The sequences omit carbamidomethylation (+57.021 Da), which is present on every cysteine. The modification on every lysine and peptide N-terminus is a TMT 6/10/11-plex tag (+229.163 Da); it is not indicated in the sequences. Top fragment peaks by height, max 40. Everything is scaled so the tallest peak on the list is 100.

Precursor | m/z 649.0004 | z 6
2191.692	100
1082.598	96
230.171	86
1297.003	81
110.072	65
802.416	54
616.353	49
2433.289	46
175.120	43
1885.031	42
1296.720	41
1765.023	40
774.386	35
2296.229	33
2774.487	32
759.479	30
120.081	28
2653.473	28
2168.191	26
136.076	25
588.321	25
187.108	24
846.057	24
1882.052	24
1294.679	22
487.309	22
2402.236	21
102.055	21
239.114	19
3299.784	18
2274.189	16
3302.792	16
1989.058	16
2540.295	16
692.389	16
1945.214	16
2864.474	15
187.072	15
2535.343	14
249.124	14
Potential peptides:
#1 ATGEADVEFVTHEDAVAAMSKDKNNMQHR (60%)
#2 another sequence or form (40%)
Peak labels:
175.120 y1+
1989.058 y13+
2274.189 y16+
2540.295 y18+
588.321 b4+
774.386 b6+
1297.003 precursor+++
102.055 immonium E
110.072 immonium H
120.081 immonium F
230.171 tag ion

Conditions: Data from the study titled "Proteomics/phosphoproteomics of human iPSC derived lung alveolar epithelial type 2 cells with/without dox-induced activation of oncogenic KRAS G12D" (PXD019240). The sample derives from Homo sapiens. Recorded for this sample: strain: iPSC line with NKX2-1 GFP and SFTPC tdTomato reporters; material: iPSC-derived alveolar epithelial type 2 cells; genotype: doxycycline-inducible KRAS G12D in AAVS1; extract: whole proteome; tmt mix: doxycycline vs vehicle. Digested with trypsin. Which instrument? Q Exactive HF-X. The peak lists were processed by MaxQuant, which moves fragments of known charge to their 1+ m/z.